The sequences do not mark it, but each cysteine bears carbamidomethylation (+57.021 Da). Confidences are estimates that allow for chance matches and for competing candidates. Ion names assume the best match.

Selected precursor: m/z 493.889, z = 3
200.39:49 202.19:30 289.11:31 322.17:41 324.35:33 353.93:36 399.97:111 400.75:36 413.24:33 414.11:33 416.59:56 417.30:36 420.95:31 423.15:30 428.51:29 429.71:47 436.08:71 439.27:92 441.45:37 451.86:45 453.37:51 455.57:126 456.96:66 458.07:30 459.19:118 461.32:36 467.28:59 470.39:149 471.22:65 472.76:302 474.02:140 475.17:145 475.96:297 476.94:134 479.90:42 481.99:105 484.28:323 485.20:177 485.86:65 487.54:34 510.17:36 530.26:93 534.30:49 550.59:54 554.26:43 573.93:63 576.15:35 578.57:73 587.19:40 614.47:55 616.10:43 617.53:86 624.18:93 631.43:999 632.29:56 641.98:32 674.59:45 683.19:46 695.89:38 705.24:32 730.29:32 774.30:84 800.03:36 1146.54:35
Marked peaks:
y3 +AHP: 324.35
y4 +D: 439.27
y5 +H: 576.15
y7 +PT: 774.30
y8++ +A: 423.15
y9++ +T: 474.02
y10++ +I: 530.26
y11 +S: 1146.54
y11++: 573.93
y12++ +D: 631.43
y13+++ +M[Oxidation]: 470.39
b5: 534.30
b12++: 614.47
b13+++ +H: 455.57
Hits:
- AM[Oxidation]DSITAPTHDAHP	0.99
Mods: oxidation on M2
Theoretical neutral mass: 1478.6460 Da
Share of listed intensity explained: 36%
Bond coverage: 12 of 13
Species: Ceratopteris richardii
Neutral mass: 1478.645 Da
Peptide ends: one end was not made by the enzyme

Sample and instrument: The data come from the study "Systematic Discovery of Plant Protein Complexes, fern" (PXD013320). The sample was prepared from Ceratopteris richardii. Sample details: run type: fraction series; material: frond extract; extract: native extract, size exclusion chromatography. Proteolysis was carried out with trypsin. Mass spectrometer used: Orbitrap Fusion. MS2 resolution: low (0.5 m/z tolerance).